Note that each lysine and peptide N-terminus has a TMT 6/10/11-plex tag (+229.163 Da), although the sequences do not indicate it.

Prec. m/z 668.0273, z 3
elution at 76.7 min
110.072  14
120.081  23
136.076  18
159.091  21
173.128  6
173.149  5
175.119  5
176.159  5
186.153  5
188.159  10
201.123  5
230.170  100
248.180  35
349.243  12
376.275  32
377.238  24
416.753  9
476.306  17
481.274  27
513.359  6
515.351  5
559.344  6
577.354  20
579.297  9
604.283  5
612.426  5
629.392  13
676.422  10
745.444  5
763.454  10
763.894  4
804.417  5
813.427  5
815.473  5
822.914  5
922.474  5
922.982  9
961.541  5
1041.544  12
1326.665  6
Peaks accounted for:
  376.28 y1
  416.75 y4^2
  961.54 y5
  481.27 y5^2
  1326.67 y8
  763.89 y10^2
  813.43 y11^2
  377.24 b1
  476.31 b2
  577.35 b3
  676.42 b4
  763.45 b5
  1041.54 b7
  515.35 y2-17
  629.39 y3-17
  815.47 y4-17
  804.42 y11-18^2
  559.34 b3-18
  745.44 b5-18
  349.24 a1
  173.13 VT-28 internal
  201.12 VT internal
  120.08 Imm-F
  136.08 Imm-Y
  159.09 Imm-W
  230.17 whole tag
Top hit: FVTVSYDEWNRK
Chance of being right: 99%
PTMs: only the fixed ones; Theoretical neutral mass: 2001.0726 Da; Explained intensity: 77%; Cleavages seen: 8 of 11; Protein: Glycogen debranching enzyme (AGL, A8BQB4); Organism: Equus caballus

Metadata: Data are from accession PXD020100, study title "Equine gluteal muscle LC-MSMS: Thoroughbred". The sample under study is from Equus caballus. Sample details: strain: Thoroughbred; material: gluteus medius muscle; mixed groups: 5 RER-susceptible and 5 control horses in one TMT11 multiplex. Peptides were generated by digestion with trypsin. The measurements were made on Q Exactive HF.